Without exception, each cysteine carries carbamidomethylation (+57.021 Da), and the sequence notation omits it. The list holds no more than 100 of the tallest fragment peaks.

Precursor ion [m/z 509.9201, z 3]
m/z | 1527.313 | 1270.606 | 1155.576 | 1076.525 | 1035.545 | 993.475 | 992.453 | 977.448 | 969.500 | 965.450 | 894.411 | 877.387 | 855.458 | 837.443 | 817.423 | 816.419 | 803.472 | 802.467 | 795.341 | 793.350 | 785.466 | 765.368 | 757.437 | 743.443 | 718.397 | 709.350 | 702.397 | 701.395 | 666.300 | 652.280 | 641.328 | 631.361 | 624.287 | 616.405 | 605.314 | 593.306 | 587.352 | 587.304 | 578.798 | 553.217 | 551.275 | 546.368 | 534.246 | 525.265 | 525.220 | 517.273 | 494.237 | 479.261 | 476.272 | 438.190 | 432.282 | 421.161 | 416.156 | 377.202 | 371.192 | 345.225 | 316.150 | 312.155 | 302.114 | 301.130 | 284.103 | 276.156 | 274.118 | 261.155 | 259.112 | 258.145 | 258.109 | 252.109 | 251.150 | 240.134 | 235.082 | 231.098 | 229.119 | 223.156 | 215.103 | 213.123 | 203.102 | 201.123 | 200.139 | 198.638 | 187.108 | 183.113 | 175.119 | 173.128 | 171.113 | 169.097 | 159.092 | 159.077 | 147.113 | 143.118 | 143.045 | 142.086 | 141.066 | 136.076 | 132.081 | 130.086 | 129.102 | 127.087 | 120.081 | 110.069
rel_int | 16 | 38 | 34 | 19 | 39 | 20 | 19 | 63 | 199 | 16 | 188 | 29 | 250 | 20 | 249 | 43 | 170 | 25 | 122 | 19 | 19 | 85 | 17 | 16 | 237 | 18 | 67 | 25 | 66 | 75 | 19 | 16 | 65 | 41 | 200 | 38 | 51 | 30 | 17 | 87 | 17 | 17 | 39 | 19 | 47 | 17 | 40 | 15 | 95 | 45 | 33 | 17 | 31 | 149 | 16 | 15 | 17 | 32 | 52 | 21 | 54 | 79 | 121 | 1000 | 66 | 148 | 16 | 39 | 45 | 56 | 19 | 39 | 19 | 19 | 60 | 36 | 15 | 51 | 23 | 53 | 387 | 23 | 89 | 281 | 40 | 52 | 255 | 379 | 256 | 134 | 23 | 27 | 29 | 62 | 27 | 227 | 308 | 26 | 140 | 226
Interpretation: SAVDWNHIEVTEK - near certain
Formula: C67H102N18O23
Share of listed intensity explained: 41%
Protein: Putative cortactin (A0A3Q0KVC0)
Residues: 84-96
Species: Schistosoma mansoni
Order not shown by the fragments: S1-A2
Fragment matches: 110.069 imm(H), 129.102 y1-H2O, 130.086 y1-NH3, 141.066 b2-H2O, 147.113 y1, 159.077 b2, 159.092 imm(W), 240.134 b3-H2O, 258.145 b3, 276.156 y2, 377.202 y3, 416.156 int DWN, 438.190 int WNH, 476.272 y4, 479.261 int HIEV, 494.237 int NHIE, 551.275 int WNHI, 553.217 int DWNH, 587.304 y5-H2O, 605.314 y5, 718.397 y6, 837.443 y7-H2O, 855.458 y7, 969.500 y8, 1155.576 y9, 1270.606 y10

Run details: Source organism: Schistosoma mansoni. Conditions of this sample: material: esophageal fragment; time: adult, 45 days after mouse infection. The protease used was trypsin.